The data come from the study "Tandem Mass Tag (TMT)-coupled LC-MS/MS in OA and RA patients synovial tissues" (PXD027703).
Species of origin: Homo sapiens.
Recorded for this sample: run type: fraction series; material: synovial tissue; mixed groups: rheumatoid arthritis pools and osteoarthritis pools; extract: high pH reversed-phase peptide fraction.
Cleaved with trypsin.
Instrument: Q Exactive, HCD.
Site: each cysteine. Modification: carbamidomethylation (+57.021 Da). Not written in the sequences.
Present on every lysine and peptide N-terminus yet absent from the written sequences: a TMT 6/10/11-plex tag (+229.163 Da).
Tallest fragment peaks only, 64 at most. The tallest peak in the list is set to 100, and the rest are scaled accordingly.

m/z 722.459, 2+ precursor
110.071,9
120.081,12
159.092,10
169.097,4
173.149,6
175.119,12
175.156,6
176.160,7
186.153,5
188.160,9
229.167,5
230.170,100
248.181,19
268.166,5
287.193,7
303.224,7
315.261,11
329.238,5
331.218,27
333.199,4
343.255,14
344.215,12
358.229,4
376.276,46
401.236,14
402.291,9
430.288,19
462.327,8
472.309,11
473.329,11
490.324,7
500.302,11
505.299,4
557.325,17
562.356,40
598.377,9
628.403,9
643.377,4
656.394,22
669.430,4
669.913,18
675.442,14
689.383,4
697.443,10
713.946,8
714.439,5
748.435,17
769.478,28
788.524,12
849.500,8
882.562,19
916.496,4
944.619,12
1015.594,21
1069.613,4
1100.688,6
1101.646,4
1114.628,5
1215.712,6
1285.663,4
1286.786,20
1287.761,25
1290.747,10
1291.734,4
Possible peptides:
- NGVGVLIWK (prob. 0.99)
PTMs: only the fixed ones | Theoretical neutral mass: 1442.9015 Da | Share of listed intensity explained: 48% | Cleavages seen: 8 of 8 | Organism: Homo sapiens | Order taken from the database: none
Peaks accounted for:
110.071,9 "none"
120.081,12 "none"
159.092,10 "Imm-W"
169.097,4 "none"
173.149,6 "none"
175.119,12 "none"
175.156,6 "none"
176.160,7 "none"
186.153,5 "none"
188.160,9 "none"
229.167,5 "none"
230.170,100 "whole tag"
248.181,19 "none"
268.166,5 "none"
287.193,7 "none"
303.224,7 "none"
315.261,11 "none"
329.238,5 "none"
331.218,27 "none"
333.199,4 "none"
343.255,14 "none"
344.215,12 "b1+"
358.229,4 "none"
376.276,46 "y1+"
401.236,14 "b2+"
402.291,9 "none"
430.288,19 "none"
462.327,8 "none"
472.309,11 "a3+"
473.329,11 "none"
490.324,7 "none"
500.302,11 "b3+"
505.299,4 "none"
557.325,17 "b4+"
562.356,40 "y2+"
598.377,9 "none"
628.403,9 "a5+"
643.377,4 "none"
656.394,22 "b5+"
669.430,4 "none"
669.913,18 "none"
675.442,14 "y3+"
689.383,4 "none"
697.443,10 "none"
713.946,8 "parent-NH3++"
714.439,5 "none"
748.435,17 "none"
769.478,28 "b6+"
788.524,12 "y4+"
849.500,8 "none"
882.562,19 "b7+"
916.496,4 "none"
944.619,12 "y6+"
1015.594,21 "none"
1069.613,4 "none"
1100.688,6 "none"
1101.646,4 "none"
1114.628,5 "none"
1215.712,6 "none"
1285.663,4 "none"
1286.786,20 "none"
1287.761,25 "none"
1290.747,10 "none"
1291.734,4 "none"